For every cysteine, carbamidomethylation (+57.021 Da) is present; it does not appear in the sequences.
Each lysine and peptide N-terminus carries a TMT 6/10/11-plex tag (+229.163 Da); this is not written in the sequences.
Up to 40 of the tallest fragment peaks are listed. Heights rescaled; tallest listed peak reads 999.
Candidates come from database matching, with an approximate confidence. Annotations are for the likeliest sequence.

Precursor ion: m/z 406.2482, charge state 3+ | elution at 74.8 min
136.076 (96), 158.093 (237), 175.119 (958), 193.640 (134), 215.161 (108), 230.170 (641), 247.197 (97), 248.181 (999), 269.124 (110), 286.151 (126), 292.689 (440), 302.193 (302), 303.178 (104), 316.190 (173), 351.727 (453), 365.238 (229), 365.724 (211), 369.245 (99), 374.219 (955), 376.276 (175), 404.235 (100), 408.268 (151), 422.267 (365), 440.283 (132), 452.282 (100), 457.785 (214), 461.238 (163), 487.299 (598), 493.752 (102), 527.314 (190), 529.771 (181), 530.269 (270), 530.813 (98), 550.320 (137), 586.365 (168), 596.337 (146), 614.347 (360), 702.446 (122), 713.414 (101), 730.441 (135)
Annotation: y1-NH3+ 158.093, y1+ 175.119, b1++ 193.640, intact tag 230.170, y2-NH3+ 286.151, y2+ 303.178, b4++ 316.190, b5++ 365.724, y3+ 374.219, b6++ 422.267, b2-NH3+ 440.283, b7++ 457.785, y4+ 487.299, b3-NH3+ 527.314, y5+ 586.365, b4-NH3+ 614.347, a5+ 702.446, b5-NH3+ 713.414, b5+ 730.441
Interpretation: RASSVLAQR [firm]
Formula: C48[13C]4H94N17[15N]O15
Monoisotopic mass: 1215.7251 Da
Matched intensity: 57%
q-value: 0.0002
Protein's organism: Homo sapiens
Observed mass: 1215.723 Da

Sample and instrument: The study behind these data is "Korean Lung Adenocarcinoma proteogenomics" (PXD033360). The sample was prepared from Homo sapiens. Sample conditions: material: lung tissue; clinical group: never-smoker lung adenocarcinoma without EGFR or ALK alteration; extract: tryptic peptides, high-pH reversed-phase fraction, global proteome; fraction: 19. Protein cleavage by trypsin. MS2 spectra: HCD, acquired on Q Exactive.